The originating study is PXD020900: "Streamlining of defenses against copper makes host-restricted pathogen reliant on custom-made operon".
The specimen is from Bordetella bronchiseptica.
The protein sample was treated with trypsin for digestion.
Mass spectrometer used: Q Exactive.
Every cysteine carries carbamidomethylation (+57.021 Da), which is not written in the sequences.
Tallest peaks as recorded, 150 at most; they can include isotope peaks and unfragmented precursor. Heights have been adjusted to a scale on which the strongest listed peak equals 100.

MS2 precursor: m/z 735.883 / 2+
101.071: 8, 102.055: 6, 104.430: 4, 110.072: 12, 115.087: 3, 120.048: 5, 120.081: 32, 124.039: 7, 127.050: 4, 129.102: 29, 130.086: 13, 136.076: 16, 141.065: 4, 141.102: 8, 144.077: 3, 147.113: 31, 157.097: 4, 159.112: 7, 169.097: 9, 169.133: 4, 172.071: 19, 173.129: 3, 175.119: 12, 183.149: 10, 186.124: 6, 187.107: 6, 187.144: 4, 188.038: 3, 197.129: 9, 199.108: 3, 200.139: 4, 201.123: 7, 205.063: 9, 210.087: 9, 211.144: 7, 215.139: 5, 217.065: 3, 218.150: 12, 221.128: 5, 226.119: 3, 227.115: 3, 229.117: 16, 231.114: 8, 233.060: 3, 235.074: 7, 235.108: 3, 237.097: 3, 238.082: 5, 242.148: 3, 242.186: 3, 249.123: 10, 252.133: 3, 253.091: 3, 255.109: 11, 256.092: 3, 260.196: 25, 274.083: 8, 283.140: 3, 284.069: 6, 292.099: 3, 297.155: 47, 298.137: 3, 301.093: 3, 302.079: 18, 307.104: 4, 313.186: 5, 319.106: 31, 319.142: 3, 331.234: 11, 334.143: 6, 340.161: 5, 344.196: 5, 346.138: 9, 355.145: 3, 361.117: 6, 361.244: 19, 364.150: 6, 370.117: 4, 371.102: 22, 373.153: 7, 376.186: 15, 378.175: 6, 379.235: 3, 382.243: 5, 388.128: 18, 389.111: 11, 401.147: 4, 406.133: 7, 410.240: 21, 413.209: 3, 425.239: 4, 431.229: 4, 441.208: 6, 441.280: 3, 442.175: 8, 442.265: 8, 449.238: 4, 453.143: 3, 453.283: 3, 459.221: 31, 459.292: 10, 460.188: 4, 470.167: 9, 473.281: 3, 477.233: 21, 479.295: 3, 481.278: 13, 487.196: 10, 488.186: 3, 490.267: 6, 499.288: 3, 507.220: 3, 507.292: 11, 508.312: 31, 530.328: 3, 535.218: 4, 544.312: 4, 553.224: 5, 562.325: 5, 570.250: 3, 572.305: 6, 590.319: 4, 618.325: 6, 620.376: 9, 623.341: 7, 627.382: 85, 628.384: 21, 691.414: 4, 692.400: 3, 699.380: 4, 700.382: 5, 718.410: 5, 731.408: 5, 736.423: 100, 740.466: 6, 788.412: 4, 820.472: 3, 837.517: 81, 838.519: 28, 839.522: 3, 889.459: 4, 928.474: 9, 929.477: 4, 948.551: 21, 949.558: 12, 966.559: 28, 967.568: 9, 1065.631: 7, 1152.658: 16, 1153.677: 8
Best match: NGM[+15.9949]SVEPLPAQLAK 99%
Theoretical neutral mass: 1469.7548 Da
Matched intensity: 47%
Bonds covered: 12 of 13
Protein's organism: Bordetella bronchiseptica
Precursor neutral mass: 1469.751 Da
Annotated peaks:
- 101.071: imm Q
- 102.055: imm E
- 129.102: y1-18
- 130.086: y1-17
- 144.077: a2
- 147.113: y1
- 172.071: b2
- 200.139: y2-18
- 201.123: y2-17
- 218.150: y2
- 255.109: b3-64
- 297.155: internal PAQ
- 301.093: b3-18
- 302.079: b3-17
- 313.186: internal AQL
- 319.106: b3
- 331.234: y3
- 334.143: internal M[+15.9949]SV
- 379.235: internal PLPA
- 388.128: b4-18
- 389.111: b4-17
- 410.240: internal LPAQ
- 441.208: b5-64
- 441.280: y4-18
- 442.265: y4-17
- 459.292: y4
- 481.278: internal PAQLA
- 487.196: b5-18
- 507.292: internal PLPAQ
- 530.328: y5
- 570.250: b6-64
- 620.376: internal PLPAQL
- 627.382: y6
- 628.384: y6 M+1
- 740.466: y7
- 837.517: y8
- 838.519: y8 M+1
- 839.522: y8 M+2
- 948.551: y9-18
- 949.558: y9-18 M+1
- 966.559: y9
- 967.568: y9 M+1
- 1065.631: y10
- 1152.658: y11